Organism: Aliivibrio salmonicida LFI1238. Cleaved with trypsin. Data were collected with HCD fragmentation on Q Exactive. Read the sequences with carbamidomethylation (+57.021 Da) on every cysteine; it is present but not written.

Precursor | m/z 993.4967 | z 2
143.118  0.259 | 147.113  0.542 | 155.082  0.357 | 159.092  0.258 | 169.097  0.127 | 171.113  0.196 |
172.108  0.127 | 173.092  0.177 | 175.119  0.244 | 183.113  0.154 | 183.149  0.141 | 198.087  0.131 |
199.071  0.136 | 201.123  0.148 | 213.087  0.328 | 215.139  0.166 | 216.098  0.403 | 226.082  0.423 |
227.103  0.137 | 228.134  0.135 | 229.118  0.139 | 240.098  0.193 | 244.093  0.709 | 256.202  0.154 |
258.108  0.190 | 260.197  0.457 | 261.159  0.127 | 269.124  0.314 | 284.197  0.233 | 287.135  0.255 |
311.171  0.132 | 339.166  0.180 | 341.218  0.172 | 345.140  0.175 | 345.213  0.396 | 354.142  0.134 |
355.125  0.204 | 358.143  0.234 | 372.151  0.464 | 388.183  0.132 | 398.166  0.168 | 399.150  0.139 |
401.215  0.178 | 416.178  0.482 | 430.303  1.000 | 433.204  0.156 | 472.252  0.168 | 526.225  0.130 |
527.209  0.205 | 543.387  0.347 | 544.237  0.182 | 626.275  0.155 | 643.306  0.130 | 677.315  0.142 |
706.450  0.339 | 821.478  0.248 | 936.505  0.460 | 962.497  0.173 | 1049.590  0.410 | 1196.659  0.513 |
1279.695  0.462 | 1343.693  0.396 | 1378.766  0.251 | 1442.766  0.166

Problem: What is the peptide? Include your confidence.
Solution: ATNEQVM(ox)FLDDYIGLIK - 99%

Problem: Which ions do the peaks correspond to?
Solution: 147.113 is y1; 260.197 is y2; 430.303 is y4; 543.387 is y5; 706.450 is y6; 821.478 is y7; 936.505 is y8; 1049.590 is y9; 1196.659 is y10; 1343.693 is y11; 1442.766 is y12; 173.092 is b2; 287.135 is b3; 416.178 is b4; 544.237 is b5; 643.306 is b6; 1279.695 is y11-CH4SO; 1378.766 is y12-CH4SO; 155.082 is b2-H2O; 269.124 is b3-H2O; 398.166 is b4-H2O; 399.150 is b4-NH3; 526.225 is b5-H2O; 527.209 is b5-NH3; 626.275 is b6-NH3; 388.183 is a4; 143.118 is internal-IG-CO; 171.113 is internal-IG; 198.087 is internal-TN-H2O; 201.123 is internal-LD-CO; 216.098 is internal-TN; 226.082 is internal-NE-H2O; 228.134 is internal-QV; 229.118 is internal-LD; 240.098 is internal-EQ-H2O; 244.093 is internal-NE; 258.108 is internal-EQ; 261.159 is internal-FL; 284.197 is internal-IGL; 345.140 is internal-TNE; 354.142 is internal-NEQ-H2O; 372.151 is internal-NEQ

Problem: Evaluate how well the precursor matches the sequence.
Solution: The theoretical value, m/z 993.4981, yields a relative error of -1.4 ppm.

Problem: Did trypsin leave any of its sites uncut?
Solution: It has none.

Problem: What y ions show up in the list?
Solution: y1, y2, y4, y5, y6, y7, y8, y9, y10, y11 and y12.